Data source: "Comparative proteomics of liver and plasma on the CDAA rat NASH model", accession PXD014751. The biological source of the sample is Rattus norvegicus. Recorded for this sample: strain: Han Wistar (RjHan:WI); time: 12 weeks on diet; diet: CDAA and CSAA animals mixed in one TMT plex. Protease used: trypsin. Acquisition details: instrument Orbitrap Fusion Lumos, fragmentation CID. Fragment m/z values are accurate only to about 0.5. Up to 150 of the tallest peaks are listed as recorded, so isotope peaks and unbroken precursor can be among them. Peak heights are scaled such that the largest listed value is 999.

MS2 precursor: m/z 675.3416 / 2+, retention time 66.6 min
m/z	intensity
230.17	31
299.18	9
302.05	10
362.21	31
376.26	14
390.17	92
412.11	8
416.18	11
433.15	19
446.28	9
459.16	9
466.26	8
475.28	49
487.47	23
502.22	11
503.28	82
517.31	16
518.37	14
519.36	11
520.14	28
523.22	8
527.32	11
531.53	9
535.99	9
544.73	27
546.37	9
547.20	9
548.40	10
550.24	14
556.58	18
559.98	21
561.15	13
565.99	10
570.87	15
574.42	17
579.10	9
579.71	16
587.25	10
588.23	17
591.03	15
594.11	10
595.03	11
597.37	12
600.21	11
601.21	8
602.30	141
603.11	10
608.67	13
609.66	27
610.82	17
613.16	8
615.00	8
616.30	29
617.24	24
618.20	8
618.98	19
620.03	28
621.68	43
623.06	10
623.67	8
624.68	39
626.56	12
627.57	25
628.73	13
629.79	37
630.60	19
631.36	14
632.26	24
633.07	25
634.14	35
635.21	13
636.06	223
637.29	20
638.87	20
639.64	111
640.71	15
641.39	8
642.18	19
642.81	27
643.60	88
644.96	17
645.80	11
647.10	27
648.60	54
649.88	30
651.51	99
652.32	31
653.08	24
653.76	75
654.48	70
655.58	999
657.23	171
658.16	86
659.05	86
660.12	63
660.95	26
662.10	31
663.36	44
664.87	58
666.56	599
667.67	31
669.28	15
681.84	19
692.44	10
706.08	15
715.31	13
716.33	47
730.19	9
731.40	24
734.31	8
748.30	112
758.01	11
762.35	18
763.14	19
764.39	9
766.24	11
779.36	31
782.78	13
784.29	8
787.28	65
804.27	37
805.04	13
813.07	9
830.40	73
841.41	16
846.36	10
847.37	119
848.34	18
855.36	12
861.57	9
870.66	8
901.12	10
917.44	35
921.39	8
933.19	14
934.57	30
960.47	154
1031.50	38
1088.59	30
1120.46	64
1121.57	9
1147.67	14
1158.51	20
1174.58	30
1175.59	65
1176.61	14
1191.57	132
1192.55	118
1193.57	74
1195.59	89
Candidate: [TMT6plex]-C[Carbamidomethyl]IVNNSNGSR
Estimated probability: 0.99
Runners-up: none
Mods: a TMT 6/10/11-plex tag on the N-terminus and carbamidomethylation on C1 | Molecular formula: C50[13C]4H93N18[15N]O19S | Monoisotopic mass: 1348.6720 Da | Share of listed intensity explained: 28% | Bond coverage: 9 of 9 | From protein: Ketohexokinase (Khk, Q02974) | Position in protein: 99-108 | Species: Rattus norvegicus | Order not shown by the fragments: none
Fragment annotation: 520.14 -> y5; 748.30 -> y7; 847.37 -> y8; 960.47 -> y9; 390.17 -> b1; 503.28 -> b2; 602.30 -> b3; 716.33 -> b4; 830.40 -> b5; 917.44 -> b6; 1031.50 -> b7; 1088.59 -> b8; 1175.59 -> b9; 616.30 -> y6-H2O; 362.21 -> a1; 475.28 -> a2; 666.56 -> precursor-H2O++; 603.11 -> b3 iso1; 848.34 -> y8 iso1; 1176.61 -> b9 iso1